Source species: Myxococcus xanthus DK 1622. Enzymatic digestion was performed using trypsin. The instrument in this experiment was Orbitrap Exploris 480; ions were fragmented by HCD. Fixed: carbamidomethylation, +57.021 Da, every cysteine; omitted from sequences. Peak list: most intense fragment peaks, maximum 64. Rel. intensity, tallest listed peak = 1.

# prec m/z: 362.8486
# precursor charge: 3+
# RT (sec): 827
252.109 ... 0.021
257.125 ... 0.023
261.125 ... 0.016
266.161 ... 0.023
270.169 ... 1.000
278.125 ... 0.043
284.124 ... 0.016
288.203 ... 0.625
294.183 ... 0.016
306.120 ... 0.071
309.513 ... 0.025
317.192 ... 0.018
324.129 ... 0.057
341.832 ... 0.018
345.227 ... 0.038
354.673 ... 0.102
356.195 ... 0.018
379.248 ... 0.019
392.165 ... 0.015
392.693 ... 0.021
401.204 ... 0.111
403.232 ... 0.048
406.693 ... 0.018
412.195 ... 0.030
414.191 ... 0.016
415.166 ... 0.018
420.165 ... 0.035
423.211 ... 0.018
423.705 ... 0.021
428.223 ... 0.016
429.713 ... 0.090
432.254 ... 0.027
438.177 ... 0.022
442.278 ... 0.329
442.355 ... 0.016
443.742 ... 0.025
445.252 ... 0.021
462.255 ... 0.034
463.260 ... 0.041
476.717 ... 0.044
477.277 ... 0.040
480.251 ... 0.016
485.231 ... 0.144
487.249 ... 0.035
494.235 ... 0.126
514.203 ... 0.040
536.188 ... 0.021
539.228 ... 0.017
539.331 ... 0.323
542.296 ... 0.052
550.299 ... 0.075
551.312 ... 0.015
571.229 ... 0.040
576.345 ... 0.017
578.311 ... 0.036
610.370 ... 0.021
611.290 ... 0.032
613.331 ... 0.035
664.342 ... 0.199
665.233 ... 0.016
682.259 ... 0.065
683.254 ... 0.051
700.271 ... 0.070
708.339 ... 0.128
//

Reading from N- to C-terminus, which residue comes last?
The residue is arginine (R).

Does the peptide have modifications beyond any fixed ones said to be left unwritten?
No modification to report.

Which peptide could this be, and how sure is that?
VEGHNFDIR (confidence 0.99)

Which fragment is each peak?
y2 288.203 | int. EGH-18 306.120 | int. EGH 324.129 | y6-17(2+) 392.693 | y6(2+) 401.204 | y3 403.232 | y7(2+) 429.713 | int. EGHN 438.177 | y8-18(2+) 485.231 | y8(2+) 494.235 | int. HNFD 514.203 | y4 550.299 | y5 664.342

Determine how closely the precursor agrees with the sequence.
Error in ppm: -1.3 (calculated m/z 362.8491).